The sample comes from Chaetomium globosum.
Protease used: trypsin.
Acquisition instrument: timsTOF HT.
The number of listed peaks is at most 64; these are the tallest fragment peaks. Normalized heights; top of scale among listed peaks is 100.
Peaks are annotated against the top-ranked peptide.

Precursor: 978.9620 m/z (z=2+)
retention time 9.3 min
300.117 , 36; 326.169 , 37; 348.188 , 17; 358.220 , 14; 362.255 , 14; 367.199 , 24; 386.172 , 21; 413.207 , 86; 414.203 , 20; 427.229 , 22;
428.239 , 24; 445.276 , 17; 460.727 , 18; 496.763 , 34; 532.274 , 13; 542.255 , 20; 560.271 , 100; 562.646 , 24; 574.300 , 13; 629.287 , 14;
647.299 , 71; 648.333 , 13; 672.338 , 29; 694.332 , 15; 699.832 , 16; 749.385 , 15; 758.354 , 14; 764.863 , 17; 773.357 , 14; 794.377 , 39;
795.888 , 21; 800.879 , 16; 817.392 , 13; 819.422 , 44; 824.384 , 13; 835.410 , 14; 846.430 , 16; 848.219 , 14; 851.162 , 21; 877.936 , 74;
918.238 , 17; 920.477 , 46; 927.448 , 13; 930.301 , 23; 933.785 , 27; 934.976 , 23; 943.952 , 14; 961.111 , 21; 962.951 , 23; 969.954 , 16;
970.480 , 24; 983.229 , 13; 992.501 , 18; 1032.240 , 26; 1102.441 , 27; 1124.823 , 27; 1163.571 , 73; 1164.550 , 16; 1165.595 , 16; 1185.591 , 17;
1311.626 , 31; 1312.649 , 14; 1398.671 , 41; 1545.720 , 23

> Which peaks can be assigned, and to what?
  445.276 y4
  819.422 y8
  920.477 y9 +T
  1163.571 y12 +GDA
  877.936 y17++
  300.117 b3 +SDP
  413.207 b4 +L
  560.271 b5 +F
  647.299 b6 +S
  794.377 b7 +F
  542.255 b5-H2O
  629.287 b6-H2O
  532.274 a5
  969.954 precursor-H2O++
  326.169 internal DPL

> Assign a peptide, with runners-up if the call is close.
SDPLFSFGDATATSDLNAK
Probability: 0.99

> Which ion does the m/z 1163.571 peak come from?
m/z 1163.571 is labelled y12, which refers to the last 12 residues (GDATATSDLNAK), charge 1+.